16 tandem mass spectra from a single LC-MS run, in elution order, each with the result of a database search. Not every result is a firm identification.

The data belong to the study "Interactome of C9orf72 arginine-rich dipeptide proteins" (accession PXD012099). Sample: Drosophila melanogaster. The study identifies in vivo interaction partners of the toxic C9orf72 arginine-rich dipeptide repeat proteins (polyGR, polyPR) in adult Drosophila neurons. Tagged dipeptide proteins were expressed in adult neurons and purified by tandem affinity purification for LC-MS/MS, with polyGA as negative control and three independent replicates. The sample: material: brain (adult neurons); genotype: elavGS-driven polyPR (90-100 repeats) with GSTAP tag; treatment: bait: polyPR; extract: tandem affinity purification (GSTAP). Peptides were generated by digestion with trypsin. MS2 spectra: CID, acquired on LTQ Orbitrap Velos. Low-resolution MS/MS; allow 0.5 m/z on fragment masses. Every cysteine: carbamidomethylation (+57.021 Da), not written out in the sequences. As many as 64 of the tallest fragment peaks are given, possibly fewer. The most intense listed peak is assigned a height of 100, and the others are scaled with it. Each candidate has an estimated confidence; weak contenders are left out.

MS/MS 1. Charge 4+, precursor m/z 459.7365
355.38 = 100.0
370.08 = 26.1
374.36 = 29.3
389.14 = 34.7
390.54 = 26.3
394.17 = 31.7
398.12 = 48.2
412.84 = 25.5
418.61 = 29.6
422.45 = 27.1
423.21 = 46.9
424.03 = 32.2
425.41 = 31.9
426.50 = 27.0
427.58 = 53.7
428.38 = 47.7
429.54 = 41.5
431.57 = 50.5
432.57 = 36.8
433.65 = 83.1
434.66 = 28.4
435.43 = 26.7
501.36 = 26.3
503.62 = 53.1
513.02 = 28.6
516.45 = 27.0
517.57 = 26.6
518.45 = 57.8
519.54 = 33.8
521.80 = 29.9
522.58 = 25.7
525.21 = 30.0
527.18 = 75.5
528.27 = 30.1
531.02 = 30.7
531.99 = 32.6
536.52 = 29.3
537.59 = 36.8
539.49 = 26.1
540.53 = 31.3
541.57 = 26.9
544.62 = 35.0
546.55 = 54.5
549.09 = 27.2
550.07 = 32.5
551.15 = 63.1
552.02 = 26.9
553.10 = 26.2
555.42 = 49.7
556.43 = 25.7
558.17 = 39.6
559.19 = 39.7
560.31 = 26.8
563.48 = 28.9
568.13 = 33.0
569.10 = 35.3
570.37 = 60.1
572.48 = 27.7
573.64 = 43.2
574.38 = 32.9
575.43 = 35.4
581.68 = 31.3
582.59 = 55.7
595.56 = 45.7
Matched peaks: 398.12 b(3) | 521.80 b(8) 2+ | 527.18 b(4) or y(8) 2+
ID: RIQEKEEEFENTRK [very high, 98%]
Elemental formula: C77H126N24O28 | Error: -0.2 ppm | Residues the ladder does not order: R1-Q3, E4-E8, F9-K14

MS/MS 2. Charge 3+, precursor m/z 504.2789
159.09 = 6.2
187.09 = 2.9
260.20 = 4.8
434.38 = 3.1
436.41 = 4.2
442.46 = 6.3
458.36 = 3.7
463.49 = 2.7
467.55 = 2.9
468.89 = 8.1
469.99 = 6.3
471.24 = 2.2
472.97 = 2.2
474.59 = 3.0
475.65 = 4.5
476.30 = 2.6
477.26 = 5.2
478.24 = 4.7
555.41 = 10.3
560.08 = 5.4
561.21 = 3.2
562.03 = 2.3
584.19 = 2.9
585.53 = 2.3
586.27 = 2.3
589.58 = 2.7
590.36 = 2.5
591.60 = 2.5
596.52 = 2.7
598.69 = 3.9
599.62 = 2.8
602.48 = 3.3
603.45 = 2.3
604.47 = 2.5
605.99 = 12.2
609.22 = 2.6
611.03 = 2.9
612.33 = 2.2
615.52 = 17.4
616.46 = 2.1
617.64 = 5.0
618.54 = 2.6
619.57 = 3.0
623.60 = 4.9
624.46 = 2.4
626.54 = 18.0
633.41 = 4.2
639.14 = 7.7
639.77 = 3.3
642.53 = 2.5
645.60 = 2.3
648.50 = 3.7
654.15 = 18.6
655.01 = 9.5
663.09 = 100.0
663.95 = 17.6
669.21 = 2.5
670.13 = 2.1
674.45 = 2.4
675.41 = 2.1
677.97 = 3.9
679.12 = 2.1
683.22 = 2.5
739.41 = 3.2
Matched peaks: 260.20 y(2) | 602.48 y(5) | 739.41 y(6) | 555.41 y(9) 2+ | 605.99 y(10) 2+ | 663.09 y(11) 2+ | 187.09 b(2) | 626.54 b(11) 2+ | 654.15 y(11)-H2O 2+
ID: SVNTLEKHNVELK [very high, 99%]
Elemental formula: C65H111N19O22 | Error: -0.2 ppm | Source protein: Paramyosin, long form (Prm, P35415) | Residues the ladder does not order: S1-V2, L5-K7, N9-E11, L12-K13

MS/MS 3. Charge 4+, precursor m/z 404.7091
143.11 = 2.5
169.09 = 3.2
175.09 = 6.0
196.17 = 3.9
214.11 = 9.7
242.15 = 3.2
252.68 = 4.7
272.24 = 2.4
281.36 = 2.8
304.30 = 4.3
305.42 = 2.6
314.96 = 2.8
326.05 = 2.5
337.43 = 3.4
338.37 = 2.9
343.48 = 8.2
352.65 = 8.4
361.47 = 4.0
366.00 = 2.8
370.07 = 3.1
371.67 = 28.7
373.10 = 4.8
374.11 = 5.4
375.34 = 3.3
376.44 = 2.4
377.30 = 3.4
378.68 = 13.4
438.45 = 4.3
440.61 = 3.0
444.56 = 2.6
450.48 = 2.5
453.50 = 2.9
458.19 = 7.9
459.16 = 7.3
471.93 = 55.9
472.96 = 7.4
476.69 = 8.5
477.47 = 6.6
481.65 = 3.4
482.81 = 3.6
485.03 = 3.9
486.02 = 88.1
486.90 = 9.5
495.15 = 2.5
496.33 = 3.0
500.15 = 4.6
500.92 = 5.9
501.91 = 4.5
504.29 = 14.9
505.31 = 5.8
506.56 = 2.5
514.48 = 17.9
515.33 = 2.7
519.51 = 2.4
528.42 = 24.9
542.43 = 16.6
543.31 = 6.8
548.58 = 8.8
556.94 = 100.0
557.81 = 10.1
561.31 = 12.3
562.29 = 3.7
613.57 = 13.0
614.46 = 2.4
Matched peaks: 175.09 y(1) | 504.29 y(4) | 561.31 y(5) | 458.19 b(4) | 343.48 b(6) 2+ | 471.93 b(8) 2+ | 528.42 b(9) 2+ | 352.65 b(9) 3+ | 556.94 b(10) 2+ | 371.67 b(10) 3+ | 613.57 b(11) 2+ | 505.31 y(4) isotope | 562.29 y(5) isotope
ID: ARDDAREQLGISER [very high, 99%]
Elemental formula: C64H110N24O25 | Error: -0.1 ppm | Residues the ladder does not order: A1-D4, A5-R6, E7-Q8, S12-E13

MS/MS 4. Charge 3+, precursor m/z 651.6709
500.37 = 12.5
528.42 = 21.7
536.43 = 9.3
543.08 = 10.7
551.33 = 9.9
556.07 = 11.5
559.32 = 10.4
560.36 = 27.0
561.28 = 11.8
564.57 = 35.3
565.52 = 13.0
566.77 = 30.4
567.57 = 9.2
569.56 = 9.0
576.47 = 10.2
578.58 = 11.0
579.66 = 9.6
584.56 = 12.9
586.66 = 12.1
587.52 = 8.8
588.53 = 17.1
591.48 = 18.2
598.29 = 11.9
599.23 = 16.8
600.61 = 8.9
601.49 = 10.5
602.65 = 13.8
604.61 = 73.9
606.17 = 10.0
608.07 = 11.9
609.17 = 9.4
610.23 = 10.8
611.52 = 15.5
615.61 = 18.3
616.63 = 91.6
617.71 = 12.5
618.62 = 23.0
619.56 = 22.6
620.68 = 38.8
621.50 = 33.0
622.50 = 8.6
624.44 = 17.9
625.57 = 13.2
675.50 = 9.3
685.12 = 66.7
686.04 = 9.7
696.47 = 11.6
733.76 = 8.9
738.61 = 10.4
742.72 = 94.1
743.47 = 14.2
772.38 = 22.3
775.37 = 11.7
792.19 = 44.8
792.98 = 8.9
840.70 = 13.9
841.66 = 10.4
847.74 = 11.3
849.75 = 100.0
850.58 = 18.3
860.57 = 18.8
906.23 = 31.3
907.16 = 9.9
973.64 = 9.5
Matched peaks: 772.38 y(7) | 500.37 y(9) 2+ | 564.57 y(10) 2+ | 620.68 y(11) 2+ | 685.12 y(12) 2+ | 742.72 y(13) 2+ | 792.19 y(14) 2+ | 849.75 y(15) 2+ | 566.77 y(15) 3+ | 906.23 y(16) 2+ | 604.61 y(16) 3+ | 591.48 b(11) 2+
ID: AAIDVDKIQARPGEGCPR [very high, 99%]
Elemental formula: C81H137N27O27S | Error: +0.6 ppm | Source protein: Muscle LIM protein Mlp84B (Mlp84B, Q24400) | Residues the ladder does not order: A10-R11, P12-R18

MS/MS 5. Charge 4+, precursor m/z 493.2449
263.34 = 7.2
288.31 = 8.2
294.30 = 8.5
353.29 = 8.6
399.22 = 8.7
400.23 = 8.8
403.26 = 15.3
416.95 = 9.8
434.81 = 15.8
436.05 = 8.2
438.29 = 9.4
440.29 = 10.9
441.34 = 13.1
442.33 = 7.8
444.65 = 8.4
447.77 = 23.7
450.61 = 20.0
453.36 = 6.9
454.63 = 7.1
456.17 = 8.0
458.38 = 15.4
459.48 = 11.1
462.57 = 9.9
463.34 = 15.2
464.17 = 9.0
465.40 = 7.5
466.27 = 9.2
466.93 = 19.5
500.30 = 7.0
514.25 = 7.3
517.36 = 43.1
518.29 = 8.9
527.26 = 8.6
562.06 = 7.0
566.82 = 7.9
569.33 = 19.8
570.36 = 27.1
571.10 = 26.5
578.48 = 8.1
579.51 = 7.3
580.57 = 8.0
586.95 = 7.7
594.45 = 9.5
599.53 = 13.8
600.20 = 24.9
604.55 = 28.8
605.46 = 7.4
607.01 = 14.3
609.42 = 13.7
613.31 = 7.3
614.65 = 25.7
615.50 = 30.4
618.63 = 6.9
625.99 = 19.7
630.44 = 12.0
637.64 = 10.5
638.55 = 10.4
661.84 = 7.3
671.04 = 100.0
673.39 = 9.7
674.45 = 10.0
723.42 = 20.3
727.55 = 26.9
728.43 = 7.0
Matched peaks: 288.31 y(2) | 403.26 y(3) | 517.36 y(4) | 630.44 y(5) | 458.38 b(4) | 578.48 b(9) 2+ | 607.01 b(10) 2+ | 671.04 b(11) 2+ | 727.55 b(12) 2+ | 500.30 y(4)-NH3 | 440.29 b(4)-H2O | 569.33 b(5)-NH3 or b(9)-H2O 2+ | 518.29 y(4) isotope
ID: AEKEKNEYYGQLNDLR [high, 90%]
Elemental formula: C85H132N24O30 | Error: -1.8 ppm | Residues the ladder does not order: A1-E4, K5-Y9, L15-R16

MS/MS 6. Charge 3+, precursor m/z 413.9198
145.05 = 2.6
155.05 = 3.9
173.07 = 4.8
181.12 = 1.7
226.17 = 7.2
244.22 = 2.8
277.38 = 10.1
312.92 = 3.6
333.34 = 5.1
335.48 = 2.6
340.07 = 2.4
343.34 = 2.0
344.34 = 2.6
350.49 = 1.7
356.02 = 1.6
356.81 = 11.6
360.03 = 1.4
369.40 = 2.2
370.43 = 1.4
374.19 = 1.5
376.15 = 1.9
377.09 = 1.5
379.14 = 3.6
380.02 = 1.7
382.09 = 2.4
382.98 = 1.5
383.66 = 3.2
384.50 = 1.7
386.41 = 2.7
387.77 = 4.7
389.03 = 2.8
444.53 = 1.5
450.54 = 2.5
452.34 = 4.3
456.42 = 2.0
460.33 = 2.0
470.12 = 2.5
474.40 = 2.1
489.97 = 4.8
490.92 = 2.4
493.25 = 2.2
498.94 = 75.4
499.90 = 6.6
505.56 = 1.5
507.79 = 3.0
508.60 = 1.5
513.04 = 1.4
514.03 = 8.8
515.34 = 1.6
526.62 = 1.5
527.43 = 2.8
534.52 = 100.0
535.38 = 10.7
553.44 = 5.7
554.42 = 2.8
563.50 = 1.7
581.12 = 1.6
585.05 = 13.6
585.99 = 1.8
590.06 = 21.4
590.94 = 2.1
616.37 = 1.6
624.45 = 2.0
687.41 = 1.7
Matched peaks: 343.34 y(3) | 553.44 y(5) | 277.38 y(5) 2+ | 312.92 y(6) 2+ | 450.54 y(8) 2+ | 534.52 y(10) 2+ | 356.81 y(10) 3+ | 585.05 y(11) 2+ | 173.07 b(2) | 344.34 b(7) 2+ | 145.05 a(2) | 498.94 y(9) 2+ or b(10) 2+ | 554.42 y(5) isotope
ID: ATAPFKAPIVPK [very high, 99%]
Elemental formula: C60H98N14O14 | Error: -0.9 ppm | Source protein: PDZ and LIM domain protein Zasp (Zasp52, A1ZA47) | Residues the ladder does not order: A3-P4, F5-K6, P8-I9, V10-K12

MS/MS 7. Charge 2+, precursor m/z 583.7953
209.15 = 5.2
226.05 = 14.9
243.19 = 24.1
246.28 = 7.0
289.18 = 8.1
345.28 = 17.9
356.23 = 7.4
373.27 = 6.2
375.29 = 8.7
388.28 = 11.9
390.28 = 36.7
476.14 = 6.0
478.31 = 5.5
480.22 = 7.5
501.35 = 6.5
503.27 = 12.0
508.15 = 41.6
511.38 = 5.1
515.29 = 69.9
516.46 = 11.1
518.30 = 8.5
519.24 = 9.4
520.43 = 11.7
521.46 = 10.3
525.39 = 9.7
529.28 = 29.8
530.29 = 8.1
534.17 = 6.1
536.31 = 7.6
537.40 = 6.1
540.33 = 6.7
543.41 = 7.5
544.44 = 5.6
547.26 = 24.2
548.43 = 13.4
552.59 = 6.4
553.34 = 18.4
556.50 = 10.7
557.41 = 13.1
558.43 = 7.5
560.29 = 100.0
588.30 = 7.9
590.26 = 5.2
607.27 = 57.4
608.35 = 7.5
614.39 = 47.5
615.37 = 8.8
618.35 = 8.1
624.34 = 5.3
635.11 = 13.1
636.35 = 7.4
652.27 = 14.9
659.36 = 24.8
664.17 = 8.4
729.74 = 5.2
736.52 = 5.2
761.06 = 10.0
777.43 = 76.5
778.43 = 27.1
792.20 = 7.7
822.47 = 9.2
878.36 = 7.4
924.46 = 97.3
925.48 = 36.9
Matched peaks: 515.29 y(5) | 614.39 y(6) | 777.43 y(7) | 924.46 y(8) | 243.19 b(2) | 390.28 b(3) | 553.34 b(4) | 652.27 b(5) | 226.05 b(2)-NH3 | 373.27 b(3)-NH3 | 536.31 b(4)-NH3 | 525.39 a(4) | 624.34 a(5) | 516.46 y(5) isotope | 615.37 y(6) isotope | 778.43 y(7) isotope | 925.48 y(8) isotope
ID: NQFYVPAEAK [high, 85%]
Elemental formula: C54H79N13O16 | Error: -0.6 ppm | Source protein: Large ribosomal subunit protein uL30 (RpL7, P32100) | Residues the ladder does not order: N1-Q2, P6-K10

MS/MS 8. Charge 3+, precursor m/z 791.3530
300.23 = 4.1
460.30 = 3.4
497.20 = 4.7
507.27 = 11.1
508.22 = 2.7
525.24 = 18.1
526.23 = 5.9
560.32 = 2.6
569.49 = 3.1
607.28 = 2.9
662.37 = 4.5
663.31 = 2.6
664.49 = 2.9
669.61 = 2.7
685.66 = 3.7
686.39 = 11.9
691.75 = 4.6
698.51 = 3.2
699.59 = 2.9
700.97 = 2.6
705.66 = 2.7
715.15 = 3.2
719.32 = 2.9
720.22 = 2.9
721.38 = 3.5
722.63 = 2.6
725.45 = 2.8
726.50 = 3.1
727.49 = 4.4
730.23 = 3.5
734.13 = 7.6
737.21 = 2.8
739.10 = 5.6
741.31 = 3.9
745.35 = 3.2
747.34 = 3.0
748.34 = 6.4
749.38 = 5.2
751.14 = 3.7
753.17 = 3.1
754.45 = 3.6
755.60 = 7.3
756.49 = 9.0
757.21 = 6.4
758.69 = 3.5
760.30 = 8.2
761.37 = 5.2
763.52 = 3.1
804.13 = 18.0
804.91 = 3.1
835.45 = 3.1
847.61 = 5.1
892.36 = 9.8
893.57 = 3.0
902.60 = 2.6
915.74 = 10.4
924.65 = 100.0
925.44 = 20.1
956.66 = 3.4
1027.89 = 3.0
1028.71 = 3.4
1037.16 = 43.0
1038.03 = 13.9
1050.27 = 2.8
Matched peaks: 460.30 y(6) | 607.28 y(7) | 721.38 y(9) | 892.36 y(12) | 698.51 y(18) 2+ | 804.13 y(21) 2+ | 924.65 y(24) 2+ | 1037.16 y(27) 2+ | 300.23 b(5) | 525.24 b(8) | 507.27 b(8)-H2O | 748.34 b(11)-H2O | 760.30 y(10)-H2O or b(21)-H2O 2+ | 915.74 y(24)-H2O 2+ or y(24)-NH3 2+ | 508.22 b(8)-H2O isotope | 526.23 b(8) isotope
ID: GGGGAPGAPGSPGGGGFGGQGGGGGFGGGGGR [high, 90%]
Elemental formula: C97H142N36O35 | Error: -2.8 ppm | Residues the ladder does not order: G1-A5, P6-A8, P9-S11, P12-G14, G15-Q20, G27-R32

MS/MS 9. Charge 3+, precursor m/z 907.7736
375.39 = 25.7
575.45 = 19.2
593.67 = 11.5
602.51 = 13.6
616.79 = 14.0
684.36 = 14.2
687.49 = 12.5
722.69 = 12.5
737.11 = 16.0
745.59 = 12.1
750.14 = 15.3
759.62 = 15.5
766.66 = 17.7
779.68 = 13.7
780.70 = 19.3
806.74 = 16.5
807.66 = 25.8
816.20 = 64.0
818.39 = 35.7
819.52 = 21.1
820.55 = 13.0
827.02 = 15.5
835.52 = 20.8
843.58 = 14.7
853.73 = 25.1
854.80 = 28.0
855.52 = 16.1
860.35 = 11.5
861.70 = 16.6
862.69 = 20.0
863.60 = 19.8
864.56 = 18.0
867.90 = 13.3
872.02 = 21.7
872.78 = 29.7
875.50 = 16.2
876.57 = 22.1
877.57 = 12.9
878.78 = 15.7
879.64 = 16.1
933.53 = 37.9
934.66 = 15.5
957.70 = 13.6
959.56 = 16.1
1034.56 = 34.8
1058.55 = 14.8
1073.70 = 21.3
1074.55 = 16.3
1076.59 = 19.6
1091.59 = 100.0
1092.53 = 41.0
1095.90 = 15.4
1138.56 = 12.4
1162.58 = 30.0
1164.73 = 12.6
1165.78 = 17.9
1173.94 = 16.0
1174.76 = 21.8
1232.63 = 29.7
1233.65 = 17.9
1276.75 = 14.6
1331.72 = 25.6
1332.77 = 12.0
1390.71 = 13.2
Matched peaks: 375.39 y(3) | 575.45 y(5) | 933.53 y(8) | 1034.56 y(9) | 1091.59 y(10) | 1162.58 y(11) | 1276.75 y(12) | 1390.71 y(13) | 745.59 y(14) 2+ | 1076.59 b(10) | 1232.63 b(12) | 1331.72 b(13) | 780.70 b(15) 2+ | 816.20 b(16) 2+ | 1058.55 b(10)-H2O | 818.39 y(7) or b(8) | 934.66 y(8) isotope | 1092.53 y(10) isotope | 1233.65 b(12) isotope | 1332.77 b(13) isotope
ID: LSDGTSRTEEGVVNNAGTDNESISIR [high, 90%]
Elemental formula: C108H181N35O47 | Error: +5.2 ppm | Source protein: Adult cuticle protein 65Aa (Acp65Aa, P91941) | Residues the ladder does not order: L1-E10, G11-V12, D19-E21, S22-I23, S24-R26

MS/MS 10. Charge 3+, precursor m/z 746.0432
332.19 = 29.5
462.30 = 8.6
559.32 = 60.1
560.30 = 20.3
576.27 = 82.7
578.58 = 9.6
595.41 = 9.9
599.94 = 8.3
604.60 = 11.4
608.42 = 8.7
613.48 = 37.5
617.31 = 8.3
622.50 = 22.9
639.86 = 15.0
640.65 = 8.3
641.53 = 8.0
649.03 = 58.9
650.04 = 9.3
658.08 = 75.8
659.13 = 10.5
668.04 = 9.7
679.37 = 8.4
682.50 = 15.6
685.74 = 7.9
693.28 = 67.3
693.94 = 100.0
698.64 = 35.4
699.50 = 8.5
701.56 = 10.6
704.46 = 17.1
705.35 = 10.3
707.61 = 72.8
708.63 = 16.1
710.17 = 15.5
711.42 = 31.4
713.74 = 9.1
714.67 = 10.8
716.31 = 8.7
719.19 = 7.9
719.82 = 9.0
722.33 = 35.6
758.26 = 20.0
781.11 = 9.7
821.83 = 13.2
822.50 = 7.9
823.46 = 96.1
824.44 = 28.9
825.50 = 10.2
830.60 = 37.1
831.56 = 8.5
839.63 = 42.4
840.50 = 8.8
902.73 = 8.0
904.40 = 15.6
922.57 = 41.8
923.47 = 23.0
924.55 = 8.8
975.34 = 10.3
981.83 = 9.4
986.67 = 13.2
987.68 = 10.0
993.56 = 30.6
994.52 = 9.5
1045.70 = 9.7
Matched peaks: 462.30 y(4) | 559.32 y(5) | 722.33 y(6) | 823.46 y(7) | 922.57 y(8) | 986.67 y(18) 2+ | 595.41 b(5) | 707.61 b(13) 2+ | 839.63 b(15) 2+ | 1045.70 b(19) 2+ | 649.03 b(12)-H2O 2+ | 830.60 b(15)-H2O 2+ | 613.48 b(11)-H2O 2+ or y(11)-H2O 2+ | 622.50 y(11) 2+ or b(11) 2+ | 658.08 b(12) 2+ or y(18) 3+ | 993.56 y(9) or b(9) | 560.30 y(5) isotope | 824.44 y(7) isotope | 923.47 y(8) isotope
ID: TYSSRPVTTSYAVTYPSVEK [very high, 99%]
Elemental formula: C100H154N24O34 | Error: +0.8 ppm | Source protein: Uncharacterized protein CG45076 (CG45076, C0HK92) | Residues the ladder does not order: T1-Y2, S3-R5, P6-A12, S17-E19

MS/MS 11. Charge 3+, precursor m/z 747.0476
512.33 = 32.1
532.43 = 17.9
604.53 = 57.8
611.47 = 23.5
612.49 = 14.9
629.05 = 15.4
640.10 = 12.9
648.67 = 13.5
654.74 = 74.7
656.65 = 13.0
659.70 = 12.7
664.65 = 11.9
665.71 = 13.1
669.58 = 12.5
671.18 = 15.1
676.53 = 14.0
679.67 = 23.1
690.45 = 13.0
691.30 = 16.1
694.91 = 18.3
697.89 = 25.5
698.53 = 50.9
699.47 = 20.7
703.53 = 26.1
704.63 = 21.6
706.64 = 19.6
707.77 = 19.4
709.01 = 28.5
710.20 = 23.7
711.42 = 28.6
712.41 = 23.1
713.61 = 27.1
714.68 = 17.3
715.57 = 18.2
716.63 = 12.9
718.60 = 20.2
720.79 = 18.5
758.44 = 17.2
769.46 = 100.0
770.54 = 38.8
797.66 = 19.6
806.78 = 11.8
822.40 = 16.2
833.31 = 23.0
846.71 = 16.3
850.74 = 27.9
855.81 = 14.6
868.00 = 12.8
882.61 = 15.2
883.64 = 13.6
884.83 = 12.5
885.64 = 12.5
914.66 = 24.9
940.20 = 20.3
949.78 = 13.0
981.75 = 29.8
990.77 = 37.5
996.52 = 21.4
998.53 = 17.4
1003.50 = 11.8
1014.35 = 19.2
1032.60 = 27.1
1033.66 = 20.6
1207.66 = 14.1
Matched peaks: 512.33 y(4) | 611.47 y(5) | 698.53 y(6) | 769.46 y(7) | 882.61 y(8) | 996.52 y(9) | 1207.66 y(11) | 604.53 y(11) 2+ | 715.57 b(6) | 1032.60 b(9) | 679.67 b(12) 2+ | 699.47 y(6) isotope | 770.54 y(7) isotope | 1033.66 b(9) isotope
ID: DVKKPFSTEPNNLASVSSYR [high, 90%]
Elemental formula: C98H155N27O33 | Error: -3.2 ppm | Residues the ladder does not order: D1-F6, S7-E9, P10-N11, S17-R20

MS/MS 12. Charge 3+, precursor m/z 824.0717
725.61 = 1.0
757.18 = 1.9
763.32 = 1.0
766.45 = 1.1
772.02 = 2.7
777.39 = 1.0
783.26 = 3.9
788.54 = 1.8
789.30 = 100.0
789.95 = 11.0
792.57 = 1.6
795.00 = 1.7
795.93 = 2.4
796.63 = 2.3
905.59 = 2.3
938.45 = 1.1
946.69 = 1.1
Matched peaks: -
ID: no peptide assigned

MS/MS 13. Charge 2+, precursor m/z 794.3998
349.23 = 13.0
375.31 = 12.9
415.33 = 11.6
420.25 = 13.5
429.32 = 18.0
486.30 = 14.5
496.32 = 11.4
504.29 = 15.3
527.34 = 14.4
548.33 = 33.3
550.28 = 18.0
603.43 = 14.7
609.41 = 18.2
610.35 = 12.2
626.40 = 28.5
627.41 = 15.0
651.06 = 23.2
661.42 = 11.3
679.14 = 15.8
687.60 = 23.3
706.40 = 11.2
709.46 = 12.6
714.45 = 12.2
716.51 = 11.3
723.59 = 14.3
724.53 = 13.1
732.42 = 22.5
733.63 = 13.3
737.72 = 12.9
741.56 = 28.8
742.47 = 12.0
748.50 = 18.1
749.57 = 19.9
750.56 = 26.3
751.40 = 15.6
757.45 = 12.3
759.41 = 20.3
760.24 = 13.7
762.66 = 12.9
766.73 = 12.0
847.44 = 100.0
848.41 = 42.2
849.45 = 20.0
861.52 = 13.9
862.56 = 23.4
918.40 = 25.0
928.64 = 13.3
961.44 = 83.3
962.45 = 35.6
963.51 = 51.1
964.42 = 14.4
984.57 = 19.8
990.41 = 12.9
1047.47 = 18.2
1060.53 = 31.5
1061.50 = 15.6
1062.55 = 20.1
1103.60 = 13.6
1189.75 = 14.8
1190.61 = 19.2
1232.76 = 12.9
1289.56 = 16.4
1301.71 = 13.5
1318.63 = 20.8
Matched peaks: 550.28 y(4) | 847.44 y(7) | 961.44 y(8) | 1060.53 y(9) | 687.60 y(12) 2+ | 627.41 b(6) | 741.56 b(7) | 732.42 y(6)-H2O | 609.41 b(6)-H2O | 742.47 b(7) isotope | 848.41 y(7) isotope | 962.45 y(8) isotope | 1061.50 y(9) isotope
ID: ITLAEVNPSLCDQK [high, 85%]
Elemental formula: C67H114N18O24S | Error: -7.8 ppm | Residues the ladder does not order: I1-T2, L3-E5, P8-L10, C11-K14

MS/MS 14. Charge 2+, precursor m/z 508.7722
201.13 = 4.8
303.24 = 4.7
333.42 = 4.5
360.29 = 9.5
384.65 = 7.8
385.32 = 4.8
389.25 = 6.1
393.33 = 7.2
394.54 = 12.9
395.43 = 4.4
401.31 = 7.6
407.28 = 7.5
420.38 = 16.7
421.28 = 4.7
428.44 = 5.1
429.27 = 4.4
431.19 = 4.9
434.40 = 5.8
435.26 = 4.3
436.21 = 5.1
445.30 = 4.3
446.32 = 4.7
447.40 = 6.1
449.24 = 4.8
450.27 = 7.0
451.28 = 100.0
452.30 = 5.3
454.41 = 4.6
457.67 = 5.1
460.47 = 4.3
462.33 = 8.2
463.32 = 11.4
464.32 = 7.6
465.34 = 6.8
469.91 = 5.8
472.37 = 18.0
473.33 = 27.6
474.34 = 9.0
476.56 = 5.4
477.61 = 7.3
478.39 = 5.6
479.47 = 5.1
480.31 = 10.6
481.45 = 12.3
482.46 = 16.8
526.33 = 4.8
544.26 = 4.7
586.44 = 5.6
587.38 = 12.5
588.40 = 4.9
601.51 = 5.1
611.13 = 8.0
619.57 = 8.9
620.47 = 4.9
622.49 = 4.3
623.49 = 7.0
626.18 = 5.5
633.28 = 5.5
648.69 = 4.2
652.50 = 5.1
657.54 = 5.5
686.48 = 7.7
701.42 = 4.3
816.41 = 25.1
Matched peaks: 360.29 y(3) | 473.33 y(4) | 586.44 y(5) | 701.42 y(6) | 816.41 y(7) | 201.13 b(2) | 431.19 b(4) | 544.26 b(5) | 526.33 b(5)-H2O | 474.34 y(4) isotope
ID: SLDDLLQGR [high, 90%]
Elemental formula: C42H73N13O16 | Error: +0.0 ppm | Source protein: Muscle-specific protein 300 kDa (Msp300, M9MRD1) | Residues the ladder does not order: S1-L2, Q7-R9

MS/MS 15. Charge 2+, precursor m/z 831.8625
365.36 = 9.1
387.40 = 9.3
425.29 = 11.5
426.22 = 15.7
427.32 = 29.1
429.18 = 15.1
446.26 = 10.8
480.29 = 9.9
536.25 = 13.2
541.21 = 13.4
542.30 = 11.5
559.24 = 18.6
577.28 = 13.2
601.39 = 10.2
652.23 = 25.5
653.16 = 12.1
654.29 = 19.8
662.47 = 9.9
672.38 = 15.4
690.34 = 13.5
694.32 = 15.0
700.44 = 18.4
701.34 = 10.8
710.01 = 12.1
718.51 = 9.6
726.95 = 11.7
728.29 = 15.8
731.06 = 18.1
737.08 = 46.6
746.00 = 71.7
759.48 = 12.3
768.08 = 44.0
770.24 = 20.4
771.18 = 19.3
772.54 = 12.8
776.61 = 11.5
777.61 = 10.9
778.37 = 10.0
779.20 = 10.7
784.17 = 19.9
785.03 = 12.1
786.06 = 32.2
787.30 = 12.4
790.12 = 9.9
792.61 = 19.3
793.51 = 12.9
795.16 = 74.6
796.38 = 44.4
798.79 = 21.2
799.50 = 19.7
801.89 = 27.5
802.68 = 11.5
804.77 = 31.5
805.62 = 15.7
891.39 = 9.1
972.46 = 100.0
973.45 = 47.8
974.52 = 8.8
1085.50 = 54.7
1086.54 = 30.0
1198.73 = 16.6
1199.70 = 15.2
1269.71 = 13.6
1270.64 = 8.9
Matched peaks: 365.36 y(3) | 480.29 y(4) | 694.32 b(7) | 577.28 y(5)-H2O
ID: GM(+15.99)GMISTLFNDDSMK [moderate, 75%]; GMGM(+15.99)ISTLFNDDSMK [very low, 10%]
Localization is not certain.

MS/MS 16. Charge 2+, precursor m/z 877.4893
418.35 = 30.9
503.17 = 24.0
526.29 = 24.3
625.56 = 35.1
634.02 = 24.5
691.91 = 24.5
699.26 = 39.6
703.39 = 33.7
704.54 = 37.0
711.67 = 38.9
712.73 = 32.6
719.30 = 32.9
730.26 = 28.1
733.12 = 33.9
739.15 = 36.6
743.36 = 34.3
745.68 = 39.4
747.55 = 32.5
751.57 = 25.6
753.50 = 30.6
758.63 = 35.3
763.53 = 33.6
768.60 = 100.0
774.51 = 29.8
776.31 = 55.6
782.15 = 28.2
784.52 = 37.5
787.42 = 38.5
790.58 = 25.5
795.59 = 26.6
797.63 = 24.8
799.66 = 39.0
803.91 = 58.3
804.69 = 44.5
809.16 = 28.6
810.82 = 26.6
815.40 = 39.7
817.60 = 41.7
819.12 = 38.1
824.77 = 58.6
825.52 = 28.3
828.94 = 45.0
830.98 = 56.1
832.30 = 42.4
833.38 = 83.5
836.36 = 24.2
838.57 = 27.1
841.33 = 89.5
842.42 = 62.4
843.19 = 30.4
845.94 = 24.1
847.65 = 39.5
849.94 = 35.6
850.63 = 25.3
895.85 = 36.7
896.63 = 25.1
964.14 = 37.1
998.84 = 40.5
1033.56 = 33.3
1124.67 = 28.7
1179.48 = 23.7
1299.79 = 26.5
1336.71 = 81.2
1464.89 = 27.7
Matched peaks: 418.35 y(4) | 1299.79 y(13) | 526.29 b(6) | 625.56 b(7) | 1124.67 b(12) | 1336.71 b(14) | 1464.89 b(15) | 836.36 b(9)-NH3 | 825.52 a(9)
ID: AQAAIAVEVAEALVKAAE [high, 95%]
Elemental formula: C77H132N20O26 | Error: +1.1 ppm | Source protein: ATP synthase F(1) complex subunit delta, mitochondrial (ATPsyndelta, Q9W2X6) | Residues the ladder does not order: A1-I5, E8-A12, L13-V14, A16-E18